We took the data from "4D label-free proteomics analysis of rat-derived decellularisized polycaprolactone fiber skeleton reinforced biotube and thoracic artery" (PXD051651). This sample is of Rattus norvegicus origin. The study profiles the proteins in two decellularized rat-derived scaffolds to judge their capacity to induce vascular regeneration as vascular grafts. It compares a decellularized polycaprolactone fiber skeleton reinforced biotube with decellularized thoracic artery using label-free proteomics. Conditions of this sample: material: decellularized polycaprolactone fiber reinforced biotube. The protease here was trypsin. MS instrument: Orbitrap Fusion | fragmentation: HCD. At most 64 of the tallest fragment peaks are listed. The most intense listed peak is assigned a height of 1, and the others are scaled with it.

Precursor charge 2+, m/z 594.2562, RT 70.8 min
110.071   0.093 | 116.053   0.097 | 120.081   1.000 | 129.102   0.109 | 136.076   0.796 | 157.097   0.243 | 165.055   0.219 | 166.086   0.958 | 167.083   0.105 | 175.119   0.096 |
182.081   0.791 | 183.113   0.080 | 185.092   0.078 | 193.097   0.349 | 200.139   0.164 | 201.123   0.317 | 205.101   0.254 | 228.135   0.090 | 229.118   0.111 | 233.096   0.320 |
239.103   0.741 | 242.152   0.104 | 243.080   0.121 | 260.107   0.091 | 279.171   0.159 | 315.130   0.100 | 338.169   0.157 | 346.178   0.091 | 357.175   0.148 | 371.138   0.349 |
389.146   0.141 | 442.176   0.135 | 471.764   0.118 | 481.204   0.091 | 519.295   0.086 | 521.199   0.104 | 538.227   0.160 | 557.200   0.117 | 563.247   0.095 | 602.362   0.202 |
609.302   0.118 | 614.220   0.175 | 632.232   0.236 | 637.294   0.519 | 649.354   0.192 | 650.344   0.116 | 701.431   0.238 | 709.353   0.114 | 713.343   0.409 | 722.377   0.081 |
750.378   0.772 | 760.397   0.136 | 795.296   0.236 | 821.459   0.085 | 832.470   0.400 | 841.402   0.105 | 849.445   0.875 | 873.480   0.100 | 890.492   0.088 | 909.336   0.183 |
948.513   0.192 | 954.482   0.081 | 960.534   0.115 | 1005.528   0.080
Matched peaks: 166.086 is y1 +F | 279.171 is y2 +I | 389.146 is b3 +EMQ | 632.232 is b6 +ADG | 795.296 is b7 +Y | 909.336 is b8 +N | 243.080 is b2-H2O | 371.138 is b3-H2O | 442.176 is b4-H2O | 557.200 is b5-H2O | 614.220 is b6-H2O | 233.096 is a2 | 315.130 is int(QAD) | 120.081 is immonium F | 136.076 is immonium Y
Candidates:
- EMQADGYNIF, very strong, 99%
Modifications: none; Calculated monoisotopic mass: 1186.4965 Da; Mass error: +1.2 ppm; Backbone bonds with an ion: 5 of 9; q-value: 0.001